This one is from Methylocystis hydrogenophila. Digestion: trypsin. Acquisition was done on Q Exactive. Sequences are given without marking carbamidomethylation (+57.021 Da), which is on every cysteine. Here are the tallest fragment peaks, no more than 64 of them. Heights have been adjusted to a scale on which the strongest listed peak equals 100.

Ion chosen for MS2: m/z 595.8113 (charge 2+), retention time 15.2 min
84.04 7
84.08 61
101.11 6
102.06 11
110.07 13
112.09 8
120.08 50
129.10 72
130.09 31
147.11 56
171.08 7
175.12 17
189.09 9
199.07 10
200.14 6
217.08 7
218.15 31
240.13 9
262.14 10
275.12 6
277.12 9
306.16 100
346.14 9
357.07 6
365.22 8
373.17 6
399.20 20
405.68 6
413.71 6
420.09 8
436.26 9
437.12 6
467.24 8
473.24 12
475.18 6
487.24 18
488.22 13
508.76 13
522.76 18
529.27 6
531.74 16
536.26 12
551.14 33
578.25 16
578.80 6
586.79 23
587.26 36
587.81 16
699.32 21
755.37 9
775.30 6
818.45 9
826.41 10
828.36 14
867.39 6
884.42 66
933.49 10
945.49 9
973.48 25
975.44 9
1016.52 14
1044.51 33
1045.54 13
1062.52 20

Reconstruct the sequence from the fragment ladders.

The precursor ion at m/z 595.8113 carries charge 2+, so its neutral mass is 1189.608 Da.

y series, reading in from the C-terminus, initial value water plus a proton (19.018):
y1 147.11: +128.09 = K
y2 218.15: +71.04 = A
y3 365.22: +147.07 = F
y4 436.26: +71.04 = A
y(n) 818.45: +382.19 = a stretch that the mass alone does not identify
y(n) 933.49: +115.04 = D
y(n) 1062.52: +129.03 = E
Step from the final y ion to the whole peptide (MH+): 128.10 = K

b series (read from the N-terminus; start 1.007, a proton):
b(n) 373.17: +372.16 = a mass that would fit W + W
b(n) 529.27: +156.10 = R
b(n) 755.37: +226.10 = possibly E + P (order not shown)
b(n) 826.41: +71.04 = A
b(n) 973.48: +147.07 = F
b(n) 1044.51: +71.03 = A
Last b -> MH+ - H2O (whole peptide): 128.09 = K

Partial sequence: KEDR[226.10 Da]AFAK.

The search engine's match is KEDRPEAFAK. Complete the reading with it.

226.10: PE, 226.095 by calculation
Its calculated mass is 1189.609 Da, and the precursor gives 1189.608.

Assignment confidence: 99%
Peak labels:
  129.10 y1-H2O
  84.08 imm(K-NH3)
  147.11 y1
  120.08 imm(F)
  1044.51 b9
  218.15 y2
  130.09 y1-NH3
  973.48 b8
  1062.52 y9
  522.76 b9++
  487.24 b8++
  1016.52 a9
  102.06 imm(E)
  826.41 b7
  933.49 y8
  818.45 y7
  755.37 b6
  436.26 y4
  240.13 b2-H2O
  112.09 imm(R-NH3)
  467.24 y8++
  365.22 y3
  84.04 imm(E-H2O)
  529.27 b4
  200.14 y2-H2O
  101.11 a1
  373.17 b3
  413.71 b7++
Further peaks fit a co-eluting peptide: ESFEYHHDK (2+, m/z 596.26): b2 217.08, y2 262.14, y3 399.20, y4 536.26, y5 699.32, y6 828.36, y7 975.44